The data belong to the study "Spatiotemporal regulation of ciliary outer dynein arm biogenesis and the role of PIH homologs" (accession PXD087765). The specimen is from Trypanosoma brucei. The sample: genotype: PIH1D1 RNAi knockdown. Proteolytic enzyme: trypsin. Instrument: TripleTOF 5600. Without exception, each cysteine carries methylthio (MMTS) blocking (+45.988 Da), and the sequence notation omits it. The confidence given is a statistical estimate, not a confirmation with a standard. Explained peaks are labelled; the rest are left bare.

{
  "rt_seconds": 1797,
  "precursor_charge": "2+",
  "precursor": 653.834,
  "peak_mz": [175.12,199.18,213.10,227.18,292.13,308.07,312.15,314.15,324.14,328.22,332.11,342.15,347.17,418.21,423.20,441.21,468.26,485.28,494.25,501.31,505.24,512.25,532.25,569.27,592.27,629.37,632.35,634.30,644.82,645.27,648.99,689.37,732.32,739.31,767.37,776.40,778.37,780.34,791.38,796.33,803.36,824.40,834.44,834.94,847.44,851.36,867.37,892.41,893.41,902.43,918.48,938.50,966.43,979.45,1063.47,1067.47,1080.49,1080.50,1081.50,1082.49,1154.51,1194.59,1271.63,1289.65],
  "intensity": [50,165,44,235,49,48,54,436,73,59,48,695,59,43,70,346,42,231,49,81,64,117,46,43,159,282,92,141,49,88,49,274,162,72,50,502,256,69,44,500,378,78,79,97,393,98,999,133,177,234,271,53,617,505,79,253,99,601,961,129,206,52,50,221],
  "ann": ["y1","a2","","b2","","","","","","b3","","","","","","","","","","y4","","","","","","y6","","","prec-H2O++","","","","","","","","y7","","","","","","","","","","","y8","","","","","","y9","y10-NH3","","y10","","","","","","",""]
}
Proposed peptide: ILTSNCGANVIR
Confidence: secure, 99%
Modified residues: only the fixed ones; Elemental formula: C53H95N17O17S2; Calculated monoisotopic mass: 1305.6533 Da; Bonds covered: 7 of 11; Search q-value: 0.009; Protein match: T-complex protein 1 subunit gamma (Tb08.28L1.90, Q57YZ8); Residues: 451-462; Protein's organism: Trypanosoma brucei; Neutral mass: 1305.653 Da; Residues whose order the peaks leave open: G7-A8, N9-I11